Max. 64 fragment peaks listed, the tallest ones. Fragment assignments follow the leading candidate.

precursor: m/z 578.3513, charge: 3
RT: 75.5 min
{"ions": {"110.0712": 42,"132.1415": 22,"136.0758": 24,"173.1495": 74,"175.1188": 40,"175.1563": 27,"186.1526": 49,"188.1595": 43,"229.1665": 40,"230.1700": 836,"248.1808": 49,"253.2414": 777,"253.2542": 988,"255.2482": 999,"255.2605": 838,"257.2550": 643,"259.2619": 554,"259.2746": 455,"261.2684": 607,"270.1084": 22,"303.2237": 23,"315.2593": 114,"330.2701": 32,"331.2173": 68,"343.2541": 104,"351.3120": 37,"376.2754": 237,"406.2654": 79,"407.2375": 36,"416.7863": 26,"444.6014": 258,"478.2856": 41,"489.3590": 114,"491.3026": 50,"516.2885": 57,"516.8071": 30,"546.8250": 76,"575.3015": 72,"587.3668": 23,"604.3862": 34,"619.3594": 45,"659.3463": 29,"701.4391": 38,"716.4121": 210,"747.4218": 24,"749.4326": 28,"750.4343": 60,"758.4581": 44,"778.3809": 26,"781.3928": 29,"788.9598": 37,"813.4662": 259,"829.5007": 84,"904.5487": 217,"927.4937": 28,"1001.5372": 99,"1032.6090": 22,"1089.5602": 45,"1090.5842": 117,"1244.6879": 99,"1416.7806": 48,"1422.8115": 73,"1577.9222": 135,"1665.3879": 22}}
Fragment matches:
m/z 230.1700: whole tag
m/z 303.2237: a1
m/z 331.2173: b1
m/z 376.2754: y1
m/z 489.3590: y2
m/z 516.8071: b6++
m/z 604.3862: y3
m/z 701.4391: y4
m/z 758.4581: y5
m/z 829.5007: y6
m/z 904.5487: b4
m/z 927.4937: y7-NH3
m/z 1032.6090: b6
m/z 1244.6879: b8
Top hit: (tmt)-TK(tmt)TDAGPDLK(tmt)
Match confidence: good, 90%
Molecular formula: C68[13C]12H136N15[15N]3O23
Monoisotopic mass: 1732.0339 Da
Error: -1.1 ppm
Share of listed intensity explained: 18%
Source protein: Translocation protein SEC63 (MGAL_10B074798, A0A8B6FRU4)
Residues: 37-46
Observed mass: 1732.032 Da
Residues whose order the peaks leave open: K2-D4

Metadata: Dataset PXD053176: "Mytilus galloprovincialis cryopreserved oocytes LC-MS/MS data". The analysed material came from Mytilus galloprovincialis. Conditions of this sample: material: oocytes; multiplexed conditions: seawater control, DMSO 1.5 M, ethylene glycol 1.5 M, each cryoprotectant with flash freezing or monitored slow freezing; fraction: 5. Peptides were generated by digestion with trypsin. Instrument | LTQ Orbitrap Elite.